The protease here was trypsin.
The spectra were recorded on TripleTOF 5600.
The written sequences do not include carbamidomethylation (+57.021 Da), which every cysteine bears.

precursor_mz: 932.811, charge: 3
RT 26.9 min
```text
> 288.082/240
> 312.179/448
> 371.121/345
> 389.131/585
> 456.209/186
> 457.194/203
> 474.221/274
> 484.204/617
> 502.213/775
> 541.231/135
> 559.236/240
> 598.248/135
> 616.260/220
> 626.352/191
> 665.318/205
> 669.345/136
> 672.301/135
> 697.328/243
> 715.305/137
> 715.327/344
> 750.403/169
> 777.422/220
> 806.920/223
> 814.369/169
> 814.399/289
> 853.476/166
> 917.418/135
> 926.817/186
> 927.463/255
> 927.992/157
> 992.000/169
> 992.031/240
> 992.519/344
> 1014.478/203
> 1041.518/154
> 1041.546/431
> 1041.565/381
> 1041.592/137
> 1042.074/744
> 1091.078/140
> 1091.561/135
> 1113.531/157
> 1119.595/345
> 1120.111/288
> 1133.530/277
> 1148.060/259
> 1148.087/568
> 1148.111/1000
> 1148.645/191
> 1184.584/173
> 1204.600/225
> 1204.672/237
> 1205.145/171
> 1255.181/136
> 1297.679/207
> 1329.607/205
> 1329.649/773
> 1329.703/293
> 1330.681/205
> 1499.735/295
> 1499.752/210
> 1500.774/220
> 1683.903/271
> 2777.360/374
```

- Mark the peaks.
  y24²⁺ 1148.111, b5 502.213, y13 1329.649, b5-H2O 484.204, b4 389.131, y2 312.179, y21²⁺ 1041.546, b4-H2O 371.121, y23²⁺ 1119.595, b8 715.327, b9 814.399, y11 1133.530, a5 474.221, y17 1683.903, b8-H2O 697.328, b3 288.082, b6 559.236, y20²⁺ 992.031, y25²⁺ 1204.672, y16²⁺ 806.920, b7 616.260, y15 1499.752, b14 1297.679, y13²⁺ 665.318, b11 1014.478, p-H2O³⁺ 926.817, b13 1184.584, b12 1113.531, y22²⁺ 1091.078, y26²⁺ 1255.181, b6-H2O 541.231, b7-H2O 598.248, y6 672.301

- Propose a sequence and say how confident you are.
  * DGDTLGGVVEAVALGLPVGLGSFTSGDHR: 99%